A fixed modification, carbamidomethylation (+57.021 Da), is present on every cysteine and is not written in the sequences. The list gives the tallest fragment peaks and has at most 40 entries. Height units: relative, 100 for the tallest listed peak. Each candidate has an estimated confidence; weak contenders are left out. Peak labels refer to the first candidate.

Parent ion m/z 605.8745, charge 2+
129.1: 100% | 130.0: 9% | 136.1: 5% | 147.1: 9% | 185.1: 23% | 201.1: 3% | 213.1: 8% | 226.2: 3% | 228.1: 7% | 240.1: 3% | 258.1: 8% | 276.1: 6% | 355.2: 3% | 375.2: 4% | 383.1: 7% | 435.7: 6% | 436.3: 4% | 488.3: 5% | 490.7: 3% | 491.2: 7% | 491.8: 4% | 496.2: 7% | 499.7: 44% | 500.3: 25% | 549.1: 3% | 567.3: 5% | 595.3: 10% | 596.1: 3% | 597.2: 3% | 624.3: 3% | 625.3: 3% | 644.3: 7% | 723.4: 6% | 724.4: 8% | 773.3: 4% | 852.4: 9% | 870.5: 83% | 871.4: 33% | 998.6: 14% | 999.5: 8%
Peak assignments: y1 +K = 147.1 | y2 +E = 276.1 | y3 +V = 375.2 | y4 +L = 488.3 | y6 +GV = 644.3 | y7 +E = 773.3 | y8 +P = 870.5 | y8++ = 435.7 | y9 +K = 998.6 | y9++ = 499.7 | b2 +LV = 213.1 | b5 +KPE = 567.3 | b6 +G = 624.3 | b7 +V = 723.4 | y1-H2O = 129.1 | y2-H2O = 258.1 | y8-H2O = 852.4 | a2 = 185.1 | y8 13C = 871.4 | y9 13C = 999.5
Leading candidate: LVKPEGVLVEK - almost certain, 99%
Modifications: none; Formula: C56H99N13O16; Mass error: +1.0 ppm; Bonds covered: 9 of 10; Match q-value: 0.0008; Source protein: Alpha-2-macroglobulin-like protein 1 (A2ML1, A8K2U0); Cleavage: one end was not made by the enzyme; Residues the ladder does not order: L1-V2

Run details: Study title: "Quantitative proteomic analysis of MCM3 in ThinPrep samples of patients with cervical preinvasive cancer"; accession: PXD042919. The sample material stems from Homo sapiens. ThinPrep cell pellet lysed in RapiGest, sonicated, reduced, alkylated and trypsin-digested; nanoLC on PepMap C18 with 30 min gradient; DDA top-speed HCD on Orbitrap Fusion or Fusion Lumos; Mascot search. The sample: material: cervical cytology cells (ThinPrep liquid-based sample); method: Orbitrap Fusion Lumos, DDA. Proteolysis was carried out with trypsin. Fragment m/z values are accurate only to about 0.5.